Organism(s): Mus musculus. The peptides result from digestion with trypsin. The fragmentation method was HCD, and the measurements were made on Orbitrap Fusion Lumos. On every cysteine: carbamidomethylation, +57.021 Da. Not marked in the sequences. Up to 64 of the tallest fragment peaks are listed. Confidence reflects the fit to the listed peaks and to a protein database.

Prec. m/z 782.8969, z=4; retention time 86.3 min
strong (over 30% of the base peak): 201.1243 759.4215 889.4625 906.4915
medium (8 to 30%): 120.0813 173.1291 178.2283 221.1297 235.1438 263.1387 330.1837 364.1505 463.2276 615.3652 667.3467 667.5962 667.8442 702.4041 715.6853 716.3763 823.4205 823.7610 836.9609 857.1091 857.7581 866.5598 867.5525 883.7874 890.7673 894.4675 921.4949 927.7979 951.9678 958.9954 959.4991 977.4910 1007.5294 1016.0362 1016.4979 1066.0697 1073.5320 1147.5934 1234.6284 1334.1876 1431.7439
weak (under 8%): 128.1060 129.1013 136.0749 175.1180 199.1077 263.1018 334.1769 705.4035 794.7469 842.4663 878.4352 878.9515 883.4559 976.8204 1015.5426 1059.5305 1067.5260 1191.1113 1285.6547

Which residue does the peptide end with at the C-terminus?
Arginine (R)

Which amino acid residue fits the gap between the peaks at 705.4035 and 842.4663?
The gap comes to 137.0628. The residue that fits is histidine (H), residue mass 137.0589.

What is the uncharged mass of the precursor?
With 1.00728 as the proton mass, (m/z − 1.00728) × 4 = 3127.558 Da.

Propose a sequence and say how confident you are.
{"VTFDPTSSYTLEDLKPDTLYHFQLAAR": 0.99}

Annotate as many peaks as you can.
  889.4625 y23^3
  201.1243 b2
  173.1291 a2
  120.0813 immonium F
  823.7610 y21^3 M+1
  667.8442 y11^2
  927.7979 y24^3
  716.3763 y12^2
  1066.0697 y18^2
  1016.0362 y17^2 M+1
  1431.7439 y12
  959.4991 y16^2 M+1
  330.1837 b3-H2O
  364.1505 TFD internal
  823.4205 y21^3
  857.7581 b22^3
  463.2276 b4
  958.9954 y16^2
  1234.6284 y21^2
  894.4675 y15^2
  836.9609 y14^2
  1147.5934 y19^2
  857.1091 y22^3
  1015.5426 y17^2
  1191.1113 y20^2
  136.0749 immonium Y
  705.4035 y6
  263.1018 FD internal
  976.8204 y25^3
  842.4663 y7
  199.1077 PT internal
  175.1180 y1
Looks chimeric with: VYAAATEDMDCLTFGSPVLMR, charge 3, m/z 783.03; its peaks: b2 263.1387, b3 334.1769, y5 615.3652, y7 759.4215, y8 906.4915, y9 1007.5294